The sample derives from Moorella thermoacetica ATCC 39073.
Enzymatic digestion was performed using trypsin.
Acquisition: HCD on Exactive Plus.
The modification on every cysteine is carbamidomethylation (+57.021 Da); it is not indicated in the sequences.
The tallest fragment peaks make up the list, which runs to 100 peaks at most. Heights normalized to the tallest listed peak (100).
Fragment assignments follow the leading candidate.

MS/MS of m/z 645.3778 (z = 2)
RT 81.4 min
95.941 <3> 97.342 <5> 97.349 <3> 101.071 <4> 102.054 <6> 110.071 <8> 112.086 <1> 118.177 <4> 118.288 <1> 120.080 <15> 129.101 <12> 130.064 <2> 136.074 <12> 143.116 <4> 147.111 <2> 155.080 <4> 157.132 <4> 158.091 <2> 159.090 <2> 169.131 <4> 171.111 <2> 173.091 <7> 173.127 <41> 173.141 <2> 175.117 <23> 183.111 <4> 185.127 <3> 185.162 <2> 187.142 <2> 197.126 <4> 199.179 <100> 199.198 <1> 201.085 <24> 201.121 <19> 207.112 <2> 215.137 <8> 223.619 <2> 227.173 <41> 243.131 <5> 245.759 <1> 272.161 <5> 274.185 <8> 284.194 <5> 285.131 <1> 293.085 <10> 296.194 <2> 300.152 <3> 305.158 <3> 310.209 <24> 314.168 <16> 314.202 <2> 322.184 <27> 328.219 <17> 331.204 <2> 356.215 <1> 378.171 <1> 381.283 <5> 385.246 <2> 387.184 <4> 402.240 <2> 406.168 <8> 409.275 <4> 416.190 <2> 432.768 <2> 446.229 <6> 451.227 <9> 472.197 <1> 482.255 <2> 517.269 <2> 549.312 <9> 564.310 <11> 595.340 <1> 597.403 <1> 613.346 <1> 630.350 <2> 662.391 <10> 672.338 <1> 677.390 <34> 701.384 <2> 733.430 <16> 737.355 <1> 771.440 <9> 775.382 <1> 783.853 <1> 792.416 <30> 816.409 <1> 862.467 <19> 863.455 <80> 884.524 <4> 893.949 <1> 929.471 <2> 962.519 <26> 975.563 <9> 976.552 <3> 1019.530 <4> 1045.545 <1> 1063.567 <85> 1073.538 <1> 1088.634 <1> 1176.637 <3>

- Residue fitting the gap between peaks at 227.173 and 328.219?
  With a residue mass of 101.048, threonine (T) matches the gap of 101.046.

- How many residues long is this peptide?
  Number of residues: 11.

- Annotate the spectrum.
  175.12 → y1 +R
322.18 → y2 +F
451.23 → y3 +E
564.31 → y4 +I
677.39 → y5 +L
792.42 → y6 +D
863.46 → y7 +A
962.52 → y8 +V
1063.57 → y9 +T
227.17 → b2 +LI
328.22 → b3 +T
613.35 → b6 +VAD
158.09 → y1-NH3
305.16 → y2-NH3
310.21 → b3-H2O
409.28 → b4-H2O
595.34 → b6-H2O
199.18 → a2
143.12 → internal-VA-CO
171.11 → internal-VA
173.13 → internal-TV-CO
183.11 → internal-TV-H2O
187.14 → internal-IT-CO
197.13 → internal-IT-H2O
201.12 → internal-TV
215.14 → internal-IT
243.13 → internal-IE
296.19 → internal-ITV-H2O
300.15 → internal-ADL
314.20 → internal-ITV
356.22 → internal-LIE
387.18 → internal-TVAD
102.05 → imm E
112.09 → imm R-NH3
120.08 → imm F

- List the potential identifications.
  LITVADLIEFR [0.99]

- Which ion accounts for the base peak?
  The identity of the m/z 199.179 peak is a2: the first 2 residues (LI), charge 1+, minus CO.

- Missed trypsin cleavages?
  It has none.

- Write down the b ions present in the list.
  b2, b3 and b6.

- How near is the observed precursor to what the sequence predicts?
  The error is +1.5 ppm, given a calculated m/z of 645.3768.